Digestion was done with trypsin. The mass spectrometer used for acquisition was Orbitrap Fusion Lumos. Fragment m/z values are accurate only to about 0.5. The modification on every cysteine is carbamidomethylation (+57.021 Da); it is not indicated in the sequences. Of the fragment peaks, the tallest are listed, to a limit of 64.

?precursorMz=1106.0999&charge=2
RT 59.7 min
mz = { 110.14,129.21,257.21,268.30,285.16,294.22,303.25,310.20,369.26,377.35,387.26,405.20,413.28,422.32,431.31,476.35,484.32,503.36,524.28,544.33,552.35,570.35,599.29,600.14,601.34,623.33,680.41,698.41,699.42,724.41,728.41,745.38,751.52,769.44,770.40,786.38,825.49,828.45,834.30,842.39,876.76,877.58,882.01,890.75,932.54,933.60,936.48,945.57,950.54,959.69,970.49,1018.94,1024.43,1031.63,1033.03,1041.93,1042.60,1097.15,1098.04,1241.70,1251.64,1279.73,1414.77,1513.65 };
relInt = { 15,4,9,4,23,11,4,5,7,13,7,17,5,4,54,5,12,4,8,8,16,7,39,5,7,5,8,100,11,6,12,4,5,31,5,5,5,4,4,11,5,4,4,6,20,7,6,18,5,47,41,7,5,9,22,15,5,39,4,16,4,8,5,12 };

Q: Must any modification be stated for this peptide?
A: Nope.

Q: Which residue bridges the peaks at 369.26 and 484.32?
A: Between the peaks lies a gap of 115.06, matching aspartate (D), for which the residue mass is 115.03.

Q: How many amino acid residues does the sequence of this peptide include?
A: Residue count: 19.

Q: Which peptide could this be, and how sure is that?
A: VLRDDENKPLVYAPGLHFK (prob. 0.99)

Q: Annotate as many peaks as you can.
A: 110.14 -> Imm-H, 129.21 -> y1-H2O, 294.22 -> y2, 369.26 -> b3, 413.28 -> y3-H2O, 431.31 -> y3, 484.32 -> b4, 544.33 -> y4, 599.29 -> b5, 600.14 -> b5 isotope, 601.34 -> y5, 680.41 -> y6-H2O, 698.41 -> y6, 699.42 -> y6 isotope, 728.41 -> b6, 751.52 -> y7-H2O, 769.44 -> y7, 770.40 -> y7 isotope, 842.39 -> b7, 932.54 -> y8, 933.60 -> y8 isotope, 959.69 -> b17 2+, 970.49 -> b8, 1031.63 -> y9, 1033.03 -> b18 2+, 1097.15 -> parent-H2O 2+, 1241.70 -> y11, 1251.64 -> a11, 1279.73 -> b11, 1414.77 -> a12

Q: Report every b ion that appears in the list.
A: b3, b4, b5, b6, b7, b8, b11, b17 and b18.

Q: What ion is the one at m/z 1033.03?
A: m/z 1033.03 is due to b18 2+, that is, the first 18 residues (VLRDDENKPLVYAPGLHF), charge 2+.